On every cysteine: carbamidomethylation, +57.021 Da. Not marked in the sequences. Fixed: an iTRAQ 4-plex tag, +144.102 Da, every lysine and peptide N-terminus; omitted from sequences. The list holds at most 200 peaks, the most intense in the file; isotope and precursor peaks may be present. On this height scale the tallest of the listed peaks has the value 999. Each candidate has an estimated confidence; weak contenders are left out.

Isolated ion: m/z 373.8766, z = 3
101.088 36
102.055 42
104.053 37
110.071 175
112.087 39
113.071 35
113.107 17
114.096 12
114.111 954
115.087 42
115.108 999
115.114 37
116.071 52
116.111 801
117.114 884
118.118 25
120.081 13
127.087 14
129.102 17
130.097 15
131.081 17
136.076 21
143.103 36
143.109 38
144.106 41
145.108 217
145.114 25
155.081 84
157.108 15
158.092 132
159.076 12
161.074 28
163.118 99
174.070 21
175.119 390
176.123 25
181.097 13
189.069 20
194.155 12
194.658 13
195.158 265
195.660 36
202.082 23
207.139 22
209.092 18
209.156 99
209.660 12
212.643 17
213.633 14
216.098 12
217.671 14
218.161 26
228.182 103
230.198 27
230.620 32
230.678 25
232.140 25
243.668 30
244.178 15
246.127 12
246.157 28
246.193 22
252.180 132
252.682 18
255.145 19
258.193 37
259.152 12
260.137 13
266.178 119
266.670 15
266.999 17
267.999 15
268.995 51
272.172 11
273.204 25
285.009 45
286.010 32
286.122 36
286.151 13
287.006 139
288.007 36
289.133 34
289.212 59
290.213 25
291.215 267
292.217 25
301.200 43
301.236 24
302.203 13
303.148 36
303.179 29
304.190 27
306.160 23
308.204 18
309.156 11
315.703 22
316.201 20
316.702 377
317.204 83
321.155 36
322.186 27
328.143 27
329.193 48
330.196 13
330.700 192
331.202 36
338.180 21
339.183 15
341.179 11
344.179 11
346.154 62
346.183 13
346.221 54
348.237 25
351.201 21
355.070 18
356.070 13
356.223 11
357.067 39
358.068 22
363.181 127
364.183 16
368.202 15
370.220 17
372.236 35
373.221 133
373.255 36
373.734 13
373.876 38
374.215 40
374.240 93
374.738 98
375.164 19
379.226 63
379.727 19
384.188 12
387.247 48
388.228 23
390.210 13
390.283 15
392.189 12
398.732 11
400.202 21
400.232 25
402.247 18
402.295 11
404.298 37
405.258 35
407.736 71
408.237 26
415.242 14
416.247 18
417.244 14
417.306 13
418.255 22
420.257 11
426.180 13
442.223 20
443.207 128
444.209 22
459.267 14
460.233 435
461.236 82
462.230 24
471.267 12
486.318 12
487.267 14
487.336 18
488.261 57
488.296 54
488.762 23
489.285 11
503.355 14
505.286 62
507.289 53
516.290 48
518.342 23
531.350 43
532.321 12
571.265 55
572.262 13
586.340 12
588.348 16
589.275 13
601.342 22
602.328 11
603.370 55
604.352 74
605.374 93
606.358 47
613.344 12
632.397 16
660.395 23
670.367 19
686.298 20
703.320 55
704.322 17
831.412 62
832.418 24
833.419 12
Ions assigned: y1 175.119, y2 306.160, y3 363.181, y4 460.233, y4²⁺ 230.620, y5 589.275, y6 703.320, b1 417.306, b1²⁺ 209.156, b2 531.350, b2²⁺ 266.178, b3 660.395, b3²⁺ 330.700, b4²⁺ 379.226, b5²⁺ 407.736, y1-H2O 157.108, y1-NH3 158.092, y2-NH3 289.133, y3-NH3 346.154, y4-H2O 442.223, y4-NH3 443.207, y5-H2O 571.265, y6-NH3 686.298, b3-NH3²⁺ 322.186, b4-H2O²⁺ 370.220, b5-H2O²⁺ 398.732, a2 503.355, a3 632.397, precursor-NH3³⁺ 368.202, precursor³⁺ 373.876, internal PGM 286.122, immonium E 102.055, immonium M 104.053, immonium R-NH3 112.087, tag ion 145.108, tag reporter 114.111, tag reporter 115.108, tag reporter 115.114, tag reporter 116.111, tag reporter 117.114, tag reporter+i 118.118, y1+i 176.123, b1²⁺+i 209.660, b3²⁺+i 331.202, y3+i 364.183, b4²⁺+i 379.727, b5²⁺+i 408.237, y4-NH3+i 444.209, y4+i 461.236, y6+i 704.322
Best match: KNEPGMR [0.99]
Modifications: only the fixed ones
Error: -2.7 ppm
Cleavages seen: 6 of 6
From protein: Cytosolic 5'-nucleotidase 1B (Nt5c1b, Q91YE9)
Position in protein: 11-17
Stretches of unproven order: none

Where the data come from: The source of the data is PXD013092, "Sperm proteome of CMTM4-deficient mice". The specimen is from Mus musculus. The enzyme used for digestion was trypsin. The mass spectrometer was Q Exactive.